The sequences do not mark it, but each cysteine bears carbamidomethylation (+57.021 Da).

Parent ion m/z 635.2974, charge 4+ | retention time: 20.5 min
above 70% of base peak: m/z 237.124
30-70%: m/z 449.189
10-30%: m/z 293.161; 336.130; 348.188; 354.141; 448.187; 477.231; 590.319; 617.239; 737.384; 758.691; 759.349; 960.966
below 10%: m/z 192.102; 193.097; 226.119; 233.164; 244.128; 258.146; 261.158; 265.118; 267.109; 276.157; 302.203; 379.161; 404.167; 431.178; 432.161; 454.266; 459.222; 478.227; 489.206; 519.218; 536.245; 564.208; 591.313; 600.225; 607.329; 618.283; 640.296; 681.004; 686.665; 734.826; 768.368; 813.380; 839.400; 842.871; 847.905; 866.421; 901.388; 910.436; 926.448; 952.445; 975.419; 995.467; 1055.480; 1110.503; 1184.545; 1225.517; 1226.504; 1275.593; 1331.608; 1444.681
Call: TYSEHPEKVNKDDEEFIESNK - very high, 99%
Precursor error: +1.9 ppm
Neutral mass: 2537.160 Da
Order taken from the database: T1-Y2, S3-E4, P6-E7, K8-K11, N20-K21
What each peak is: 261.158 is y2 | 348.188 is y3 | 477.231 is y4 | 590.319 is y5 | 737.384 is y6 | 866.421 is y7 | 995.467 is y8 | 1110.503 is y9 | 1225.517 is y10 | 847.905 is y14(2+) | 960.966 is y16(2+) | 686.665 is y17(3+) | 758.691 is y19(3+) | 265.118 is b2 | 901.388 is b15(2+) | 244.128 is y2-17 | 459.222 is y4-18 | 839.400 is y14-17(2+) | 952.445 is y16-17(2+) | 237.124 is a2 | 258.146 is internal EK | 267.109 is internal EH | 336.130 is internal SEH-18 | 354.141 is internal SEH | 454.266 is internal PEKV

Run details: Sample origin: Ursus arctos arctos. Conditions of this sample: material: blood plasma (EDTA); extract: 50K MWCO filter permeate. The protease here was trypsin. Instrument: Q Exactive HF, HCD.